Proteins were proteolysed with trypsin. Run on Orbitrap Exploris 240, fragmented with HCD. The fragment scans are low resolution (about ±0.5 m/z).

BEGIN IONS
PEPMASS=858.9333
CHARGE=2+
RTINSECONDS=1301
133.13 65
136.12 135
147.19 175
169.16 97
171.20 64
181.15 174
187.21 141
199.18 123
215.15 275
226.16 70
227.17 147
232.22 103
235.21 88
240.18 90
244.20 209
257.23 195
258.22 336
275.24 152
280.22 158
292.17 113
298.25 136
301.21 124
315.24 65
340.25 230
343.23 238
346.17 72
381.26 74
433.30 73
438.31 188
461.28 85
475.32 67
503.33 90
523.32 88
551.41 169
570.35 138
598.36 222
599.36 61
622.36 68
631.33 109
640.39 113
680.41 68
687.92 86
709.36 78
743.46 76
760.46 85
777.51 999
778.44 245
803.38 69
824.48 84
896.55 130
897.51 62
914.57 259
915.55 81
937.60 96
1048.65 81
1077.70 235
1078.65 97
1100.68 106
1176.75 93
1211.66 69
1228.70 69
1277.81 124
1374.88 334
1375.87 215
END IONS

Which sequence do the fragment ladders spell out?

Taking the precursor at m/z 858.9333 with its charge of 2+, we get a neutral mass of 1715.852 Da.

The y ladder begins at 19.018 (water plus a proton) and is read from the C-terminus:
y1 147.19: +128.17 = K/Q
y2 275.24: +128.05 = K/Q
y3 438.31: +163.07 = Y
y4 551.41: +113.10 = L/I
y5 680.41: +129.00 = E
y6 777.51: +97.10 = P
y7 914.57: +137.06 = H
y8 1077.70: +163.13 = Y
y9 1176.75: +99.05 = V
y10 1277.81: +101.06 = T
y11 1374.88: +97.07 = P
Subtract the last y ion from the whole peptide (MH+): 341.98 = a gap (could be R + W, in either order)

With a proton (1.007) as the starting point, the b ladder from the N-terminus reads:
b2 215.15: +214.14 = a gap (could be D + V, or L/I + T, in either order)
b3 343.23: +128.08 = K/Q
b ion 640.39: +297.16 = residues left unassigned
b ion 803.38: +162.99 = Y

Result: [214.14](K/Q)PTVYHPELY(K/Q)(K/Q), incomplete where a mass is shown. Leu and Ile weigh the same, so both are written L.

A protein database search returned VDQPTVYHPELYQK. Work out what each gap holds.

214.14: VD, 214.095 by calculation
Calculated mass 1715.852 Da; observed 1715.852 Da.

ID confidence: 99%
Peak assignments: 147.19 is y1; 275.24 is y2; 438.31 is y3; 551.41 is y4; 680.41 is y5; 777.51 is y6; 914.57 is y7; 1077.70 is y8; 1176.75 is y9; 1277.81 is y10; 1374.88 is y11; 687.92 is y11^2+; 215.15 is b2; 343.23 is b3; 640.39 is b6; 803.38 is b7; 257.23 is y2-H2O; 258.22 is y2-NH3; 760.46 is y6-NH3; 896.55 is y7-H2O; 523.32 is b5-H2O; 622.36 is b6-H2O; 187.21 is a2; 315.24 is a3; 136.12 is imm Y; 778.44 is y6 isotope; 915.55 is y7 isotope; 1078.65 is y8 isotope; 1375.87 is y11 isotope